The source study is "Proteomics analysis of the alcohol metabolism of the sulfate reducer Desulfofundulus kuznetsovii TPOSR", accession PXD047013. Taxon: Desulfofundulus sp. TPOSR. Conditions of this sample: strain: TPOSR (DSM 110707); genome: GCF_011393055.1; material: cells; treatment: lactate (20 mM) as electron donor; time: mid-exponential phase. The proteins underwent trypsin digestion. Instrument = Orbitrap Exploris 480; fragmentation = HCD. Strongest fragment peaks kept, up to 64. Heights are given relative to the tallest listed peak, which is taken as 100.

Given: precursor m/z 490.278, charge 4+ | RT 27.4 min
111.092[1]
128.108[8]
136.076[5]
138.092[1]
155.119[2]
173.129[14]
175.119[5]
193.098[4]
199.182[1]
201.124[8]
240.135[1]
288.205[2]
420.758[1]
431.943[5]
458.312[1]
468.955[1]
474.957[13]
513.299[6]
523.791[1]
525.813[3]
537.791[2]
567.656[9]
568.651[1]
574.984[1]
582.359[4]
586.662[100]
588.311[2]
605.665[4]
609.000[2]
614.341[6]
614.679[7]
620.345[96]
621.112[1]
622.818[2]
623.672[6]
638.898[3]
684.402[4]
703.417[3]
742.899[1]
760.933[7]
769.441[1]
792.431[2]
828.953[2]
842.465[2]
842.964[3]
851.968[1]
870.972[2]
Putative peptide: VTGYDELLARRPELAVR - secure
Molecular formula: C86H144N26O26 | Monoisotopic mass: 1957.0745 Da | Matched intensity: 83% | Cleavages seen: 11 of 16 | Protein match: Large ribosomal subunit protein uL13 (rplM, A0A1M6GB11) | Residues: 87-103
Peak assignments:
175.12,y1
458.31,y4
684.40,y6
420.76,y7²⁺
431.94,y11³⁺
474.96,y12³⁺
769.44,y13²⁺
513.30,y13³⁺
567.66,y14³⁺
586.66,y15³⁺
620.35,y16³⁺
201.12,b2
842.96,b15²⁺
525.81,y9-NH3²⁺
582.36,y10-NH3²⁺
638.90,y11-NH3²⁺
703.42,y12-NH3²⁺
760.93,y13-NH3²⁺
842.47,y14-NH3²⁺
870.97,y15-NH3²⁺
240.14,b3-H2O
173.13,a2
136.08,Imm-Y